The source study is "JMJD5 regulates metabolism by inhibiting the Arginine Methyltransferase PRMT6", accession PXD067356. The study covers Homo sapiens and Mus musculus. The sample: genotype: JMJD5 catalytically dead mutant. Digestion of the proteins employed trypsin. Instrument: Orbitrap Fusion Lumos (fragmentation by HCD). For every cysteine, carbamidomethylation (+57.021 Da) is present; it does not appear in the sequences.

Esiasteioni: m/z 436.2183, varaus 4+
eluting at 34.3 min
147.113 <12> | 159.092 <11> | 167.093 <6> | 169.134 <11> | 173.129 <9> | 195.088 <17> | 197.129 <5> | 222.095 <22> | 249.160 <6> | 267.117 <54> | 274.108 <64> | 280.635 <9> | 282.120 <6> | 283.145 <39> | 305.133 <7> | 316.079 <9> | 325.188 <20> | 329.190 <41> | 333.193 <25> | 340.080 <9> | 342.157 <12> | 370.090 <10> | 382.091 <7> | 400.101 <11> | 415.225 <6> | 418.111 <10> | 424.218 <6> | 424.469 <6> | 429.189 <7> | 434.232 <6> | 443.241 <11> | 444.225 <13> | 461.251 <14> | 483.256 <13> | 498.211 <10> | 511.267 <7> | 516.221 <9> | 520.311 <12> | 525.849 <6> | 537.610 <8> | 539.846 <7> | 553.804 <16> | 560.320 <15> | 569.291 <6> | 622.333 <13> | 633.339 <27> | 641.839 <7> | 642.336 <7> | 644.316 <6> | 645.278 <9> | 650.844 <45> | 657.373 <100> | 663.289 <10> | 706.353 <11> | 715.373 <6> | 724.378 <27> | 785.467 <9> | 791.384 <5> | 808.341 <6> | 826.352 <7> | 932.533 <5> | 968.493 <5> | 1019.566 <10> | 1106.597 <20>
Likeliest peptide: MYFGHSSFKPVQWK
Estimated probability: 99%
Could also be: none
Mods: none; Precursor error: -0.3 ppm; Matched intensity: 62%; Protein: Bifunctional 3'-5' exonuclease/ATP-dependent helicase WRN (WRN, Q14191); Order taken from the database: none
Marked peaks: {"147.11": "y1", "159.09": "imm(W)", "167.09": "GH-CO internal", "169.13": "PV-CO internal", "195.09": "GH internal", "197.13": "PV internal", "267.12": "a2", "282.12": "GHS internal", "325.19": "PVQ internal", "329.19": "y5 2+", "333.19": "y2", "342.16": "FGH internal", "415.23": "y10 3+", "429.19": "FGHS internal", "434.23": "y11 3+", "443.24": "y3-H2O", "444.23": "y3-NH3", "461.25": "y3", "483.26": "y12 3+", "511.27": "PVQW internal", "537.61": "y13 3+", "553.80": "y9 2+", "560.32": "y4", "622.33": "y10 2+", "641.84": "y11-H2O 2+", "642.34": "y11-NH3 2+", "650.84": "y11 2+", "657.37": "y5", "715.37": "y12-H2O 2+", "724.38": "y12 2+", "785.47": "y6", "932.53": "y7", "1019.57": "y8", "1106.60": "y9"}